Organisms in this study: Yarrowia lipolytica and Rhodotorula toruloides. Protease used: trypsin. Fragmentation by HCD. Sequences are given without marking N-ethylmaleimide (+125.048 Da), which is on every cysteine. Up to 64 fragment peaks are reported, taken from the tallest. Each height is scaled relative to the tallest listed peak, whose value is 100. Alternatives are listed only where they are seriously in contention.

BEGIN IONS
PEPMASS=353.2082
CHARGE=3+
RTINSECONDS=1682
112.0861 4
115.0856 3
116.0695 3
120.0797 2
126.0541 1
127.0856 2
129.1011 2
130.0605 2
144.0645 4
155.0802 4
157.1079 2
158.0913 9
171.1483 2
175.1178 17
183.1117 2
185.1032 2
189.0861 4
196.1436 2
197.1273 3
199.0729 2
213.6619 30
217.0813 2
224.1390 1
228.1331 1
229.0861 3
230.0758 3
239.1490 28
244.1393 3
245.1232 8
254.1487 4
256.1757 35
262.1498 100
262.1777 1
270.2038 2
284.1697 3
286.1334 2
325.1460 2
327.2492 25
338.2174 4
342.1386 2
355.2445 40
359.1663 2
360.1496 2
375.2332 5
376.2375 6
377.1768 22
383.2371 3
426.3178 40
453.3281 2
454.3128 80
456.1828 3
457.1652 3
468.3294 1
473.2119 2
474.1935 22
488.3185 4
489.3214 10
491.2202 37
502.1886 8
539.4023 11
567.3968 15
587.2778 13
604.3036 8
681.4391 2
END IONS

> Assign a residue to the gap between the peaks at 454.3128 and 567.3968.
Difference 113.0840, in line with leucine or isoleucine (L/I) (residue mass 113.0841).

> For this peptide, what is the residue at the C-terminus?
It is arginine (R).

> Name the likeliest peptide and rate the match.
VRVVLNDSR (prob. 99%)

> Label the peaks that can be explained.
mz,ion
175.12,y1+
262.15,y2+
377.18,y3+
491.22,y4+
604.30,y5+
256.18,b2+
355.24,b3+
454.31,b4+
567.40,b5+
681.44,b6+
157.11,y1-H2O+
158.09,y1-NH3+
244.14,y2-H2O+
245.12,y2-NH3+
359.17,y3-H2O+
360.15,y3-NH3+
473.21,y4-H2O+
474.19,y4-NH3+
587.28,y5-NH3+
239.15,b2-NH3+
120.08,b2-NH3++
338.22,b3-NH3+
327.25,a3+
426.32,a4+
539.40,a5+
228.13,internal LN
230.08,internal ND
468.33,internal RVVL
112.09,immonium R-NH3